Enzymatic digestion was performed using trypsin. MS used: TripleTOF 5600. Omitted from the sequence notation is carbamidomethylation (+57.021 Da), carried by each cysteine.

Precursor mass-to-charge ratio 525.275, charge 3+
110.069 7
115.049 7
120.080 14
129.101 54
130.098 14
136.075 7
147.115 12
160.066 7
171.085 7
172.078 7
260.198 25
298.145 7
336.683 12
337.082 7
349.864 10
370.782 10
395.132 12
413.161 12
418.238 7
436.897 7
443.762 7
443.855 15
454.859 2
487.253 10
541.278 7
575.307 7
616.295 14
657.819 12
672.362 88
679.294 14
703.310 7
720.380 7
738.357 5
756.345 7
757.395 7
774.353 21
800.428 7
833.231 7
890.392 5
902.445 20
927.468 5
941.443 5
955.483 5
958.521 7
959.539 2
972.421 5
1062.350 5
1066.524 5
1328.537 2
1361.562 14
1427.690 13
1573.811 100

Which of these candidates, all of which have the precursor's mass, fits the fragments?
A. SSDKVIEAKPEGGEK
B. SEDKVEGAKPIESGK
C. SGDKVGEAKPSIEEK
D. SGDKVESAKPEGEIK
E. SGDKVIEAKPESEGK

Option D: SGDKVESAKPEGEIK. Compare the matched b and y ions: 4 for A, 3 for B, 3 for C, 12 for D and 4 for E.

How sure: 99%
Annotated peaks: y1-H2O (129.101) | y1 (147.115) | y2 (260.198) | y6 2+ (336.683) | b5 (487.253) | y5 (575.307) | b6 (616.295) | b13 2+ (657.819) | y6 (672.362) | b8-H2O (756.345) | b8 (774.353) | b9 (902.445) | y9 (958.521) | b14 (1427.690) | precursor (1573.811)